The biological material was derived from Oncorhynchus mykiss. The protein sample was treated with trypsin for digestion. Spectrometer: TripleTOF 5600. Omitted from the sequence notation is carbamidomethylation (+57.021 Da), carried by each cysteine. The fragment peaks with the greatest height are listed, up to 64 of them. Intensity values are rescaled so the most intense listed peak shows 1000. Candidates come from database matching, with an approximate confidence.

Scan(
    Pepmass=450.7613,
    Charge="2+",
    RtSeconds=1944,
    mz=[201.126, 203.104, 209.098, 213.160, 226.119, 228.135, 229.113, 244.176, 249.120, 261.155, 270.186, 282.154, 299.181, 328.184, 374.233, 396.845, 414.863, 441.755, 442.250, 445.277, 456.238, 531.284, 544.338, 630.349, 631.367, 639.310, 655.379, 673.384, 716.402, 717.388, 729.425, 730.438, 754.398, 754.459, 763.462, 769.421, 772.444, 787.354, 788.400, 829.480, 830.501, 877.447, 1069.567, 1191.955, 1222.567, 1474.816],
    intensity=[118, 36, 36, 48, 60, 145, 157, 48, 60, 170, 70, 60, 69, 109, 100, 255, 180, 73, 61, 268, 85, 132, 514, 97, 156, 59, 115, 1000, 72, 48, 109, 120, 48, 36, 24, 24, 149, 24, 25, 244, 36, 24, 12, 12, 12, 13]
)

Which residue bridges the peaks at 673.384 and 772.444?
The observed gap, 99.060, agrees with the residue mass of valine (V), 99.068.

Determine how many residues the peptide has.
It has 9 residues.

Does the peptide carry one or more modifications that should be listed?
No, none to report.

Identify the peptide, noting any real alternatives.
AGVEVALNK (99%)

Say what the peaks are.
261.155  y2
374.233  y3
445.277  y4
544.338  y5
673.384  y6
772.444  y7
829.480  y8
228.135  b3
456.238  b5
754.398  b8
655.379  y6-H2O
328.184  y6-H2O++
754.459  y7-H2O
441.755  precursor-H2O++
442.250  precursor-NH3++

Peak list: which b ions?
b3, b5 and b8.

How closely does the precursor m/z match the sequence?
The calculated m/z comes out at 450.7611, for an error of +0.5 ppm.

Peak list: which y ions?
y2, y3, y4, y5, y6, y7 and y8.